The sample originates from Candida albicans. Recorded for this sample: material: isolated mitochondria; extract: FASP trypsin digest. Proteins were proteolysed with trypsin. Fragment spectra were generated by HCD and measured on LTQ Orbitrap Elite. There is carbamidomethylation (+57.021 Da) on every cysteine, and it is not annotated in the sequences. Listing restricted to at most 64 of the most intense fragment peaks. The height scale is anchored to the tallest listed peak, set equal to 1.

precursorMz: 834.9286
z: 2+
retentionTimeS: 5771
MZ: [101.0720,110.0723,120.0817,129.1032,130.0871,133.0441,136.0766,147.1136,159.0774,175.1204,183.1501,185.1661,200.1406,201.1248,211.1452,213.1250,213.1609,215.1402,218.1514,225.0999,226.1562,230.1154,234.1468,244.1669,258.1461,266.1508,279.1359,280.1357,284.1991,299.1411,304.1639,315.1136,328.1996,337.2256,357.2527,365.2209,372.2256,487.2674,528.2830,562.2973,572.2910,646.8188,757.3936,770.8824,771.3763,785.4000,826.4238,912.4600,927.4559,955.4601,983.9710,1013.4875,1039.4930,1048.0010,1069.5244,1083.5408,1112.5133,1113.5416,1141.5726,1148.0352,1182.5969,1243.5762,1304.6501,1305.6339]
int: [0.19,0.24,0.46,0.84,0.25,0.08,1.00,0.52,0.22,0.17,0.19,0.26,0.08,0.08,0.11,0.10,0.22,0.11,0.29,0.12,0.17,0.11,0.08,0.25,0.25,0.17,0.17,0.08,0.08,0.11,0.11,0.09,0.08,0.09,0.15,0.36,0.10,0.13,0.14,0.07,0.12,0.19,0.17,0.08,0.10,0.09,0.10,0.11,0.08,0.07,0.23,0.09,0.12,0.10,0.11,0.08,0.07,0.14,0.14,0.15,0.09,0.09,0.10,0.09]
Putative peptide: KPGCLNEITQYFAK
Estimated confidence: 99%
Modified residues: only the fixed ones
Molecular formula: C75H117N19O22S
Theoretical neutral mass: 1667.8341 Da
From protein: Phosphatidylglycerophosphatase (CAALFM_C601340CA, A0A1D8PPL4)
Observed mass: 1667.843 Da
Assignments: 147.1136 (y1) | 218.1514 (y2) | 365.2209 (y3) | 528.2830 (y4) | 757.3936 (y6) | 770.8824 (y13++) | 226.1562 (b2) | 912.4600 (b8) | 1141.5726 (b10) | 1304.6501 (b11) | 129.1032 (y1-H2O) | 130.0871 (y1-NH3) | 200.1406 (y2-H2O) | 201.1248 (y2-NH3) | 266.1508 (b3-NH3) | 826.4238 (precursor-NH3++) | 315.1136 (int PGC) | 101.0720 (imm. Q) | 120.0817 (imm. F) | 133.0441 (imm. C(cam)) | 136.0766 (imm. Y)